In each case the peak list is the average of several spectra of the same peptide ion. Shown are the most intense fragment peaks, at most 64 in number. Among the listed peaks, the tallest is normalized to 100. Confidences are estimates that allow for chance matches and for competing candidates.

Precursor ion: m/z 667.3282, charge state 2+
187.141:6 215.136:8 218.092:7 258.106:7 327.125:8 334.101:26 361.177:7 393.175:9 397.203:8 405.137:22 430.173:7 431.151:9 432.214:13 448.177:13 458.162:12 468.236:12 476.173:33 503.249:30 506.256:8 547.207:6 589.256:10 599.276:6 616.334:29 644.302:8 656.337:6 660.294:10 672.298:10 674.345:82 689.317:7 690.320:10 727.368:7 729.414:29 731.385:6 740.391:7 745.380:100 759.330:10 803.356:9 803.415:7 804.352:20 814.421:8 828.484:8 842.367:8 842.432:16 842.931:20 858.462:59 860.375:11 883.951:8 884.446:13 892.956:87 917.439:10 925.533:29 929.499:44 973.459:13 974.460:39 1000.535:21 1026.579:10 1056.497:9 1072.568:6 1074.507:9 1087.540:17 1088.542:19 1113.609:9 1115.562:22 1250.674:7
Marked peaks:
  393.175 y_3+ +DMK
  506.256 y_4+ +I
  674.345 y_6+ +PA
  745.380 y_7+ +A
  858.462 y_8+ +I
  929.499 y_9+ +A
  1000.535 y_10+ +A
  1115.562 y_11+ +D
  334.101 b_3+ +SMD
  405.137 b_4+ +A
  476.173 b_5+ +A
  589.256 b_6+ +I
  660.294 b_7+ +A
  1056.497 b_11+
  656.337 y_6-H2O+
  727.368 y_7-H2O+
  458.162 b_5-H2O+
  448.177 a_5+
  258.106 int DAA
  397.203 int PAID
Proposed sequence: SMDAAIAPAIDMK - 0.99
Mods: none | Chemical formula: C56H96N14O19S2 | Calculated mass: 1332.6418 Da | Intensity explained: 45% | Stretches of unproven order: S1-M2, P8-A9, M12-K13

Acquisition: Sample: Zea mays. For these spectra the fragmentation method was CID.